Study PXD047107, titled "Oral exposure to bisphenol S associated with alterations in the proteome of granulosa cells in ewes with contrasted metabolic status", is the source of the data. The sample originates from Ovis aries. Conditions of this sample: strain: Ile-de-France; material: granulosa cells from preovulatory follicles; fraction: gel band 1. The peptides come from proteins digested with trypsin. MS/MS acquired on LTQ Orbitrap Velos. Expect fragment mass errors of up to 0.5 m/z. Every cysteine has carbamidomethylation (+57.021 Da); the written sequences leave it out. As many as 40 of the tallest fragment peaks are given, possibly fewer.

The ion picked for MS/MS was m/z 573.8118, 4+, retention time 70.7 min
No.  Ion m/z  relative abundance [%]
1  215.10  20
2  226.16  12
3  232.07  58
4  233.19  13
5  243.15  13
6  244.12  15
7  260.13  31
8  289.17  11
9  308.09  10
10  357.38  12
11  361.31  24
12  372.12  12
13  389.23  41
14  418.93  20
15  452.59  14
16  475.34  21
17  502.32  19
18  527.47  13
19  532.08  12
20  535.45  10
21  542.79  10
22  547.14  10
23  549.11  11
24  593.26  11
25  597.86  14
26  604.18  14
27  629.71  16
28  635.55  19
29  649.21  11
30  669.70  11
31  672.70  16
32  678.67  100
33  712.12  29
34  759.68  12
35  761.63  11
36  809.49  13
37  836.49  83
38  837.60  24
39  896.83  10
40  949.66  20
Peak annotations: 244.12 is y2, 357.38 is y3, 527.47 is y5, 836.49 is y8, 418.93 is y8(2+), 949.66 is y9, 475.34 is y9(2+), 532.08 is y10(2+), 678.67 is y13(2+), 260.13 is b2, 389.23 is b3, 502.32 is b4, 809.49 is b6, 232.07 is a2, 361.31 is y7(2+) or a3, 837.60 is y8 13C
Best candidate: CVEIFCKPPVILN[Deamidated]GHAVLPK 98%
Elemental formula: C105H170N26O27S2
Calculated mass: 2291.2170 Da
Precursor mass error: +0.5 ppm
Bond coverage: 11 of 19
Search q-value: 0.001
Order taken from the database: C1-V2, F5-C6, P8-V10, N13-H15, A16-V17, P19-K20